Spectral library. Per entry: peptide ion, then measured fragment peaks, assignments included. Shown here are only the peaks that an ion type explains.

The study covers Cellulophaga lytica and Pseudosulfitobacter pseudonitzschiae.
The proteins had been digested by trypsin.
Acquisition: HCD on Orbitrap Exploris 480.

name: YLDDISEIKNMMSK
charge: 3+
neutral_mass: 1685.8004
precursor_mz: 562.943
msms:
- [104.053, 3, "immonium M"]
- [129.102, 14, "y1-H2O"]
- [130.087, 4, "y1-NH3"]
- [136.076, 100, "immonium Y"]
- [147.113, 8, "y1"]
- [183.114, 2, "IS-H2O internal"]
- [201.123, 7, "IS internal"]
- [216.135, 4, "y2-H2O"]
- [217.082, 2, "SE internal"]
- [229.119, 3, "LD internal"]
- [231.062, 5, "DD internal"]
- [234.145, 12, "y2"]
- [249.160, 53, "a2"]
- [277.155, 7, "b2"]
- [316.152, 3, "DIS internal"]
- [330.169, 2, "ISE internal"]
- [344.146, 13, "LDD internal"]
- [365.186, 4, "y3"]
- [392.184, 2, "b3"]
- [426.230, 3, "y7++"]
- [431.177, 3, "DDIS internal"]
- [496.227, 3, "y4"]
- [525.262, 2, "y9-H2O++"]
- [534.264, 16, "y9++"]
- [590.807, 15, "y10++"]
- [592.261, 2, "y5-H2O"]
- [593.249, 2, "y5-NH3"]
- [610.273, 11, "y5"]
- [648.322, 11, "y11++"]
- [696.833, 4, "y12-H2O++"]
- [697.322, 4, "y12-NH3++"]
- [705.834, 57, "y12++"]
- [738.367, 15, "y6"]
- [753.372, 2, "y13-H2O++"]
- [762.378, 27, "y13++"]
- [851.449, 11, "y7"]
- [980.490, 10, "y8"]
- [1050.503, 2, "y9-NH3"]
- [1067.523, 29, "y9"]
Match confidence: 99%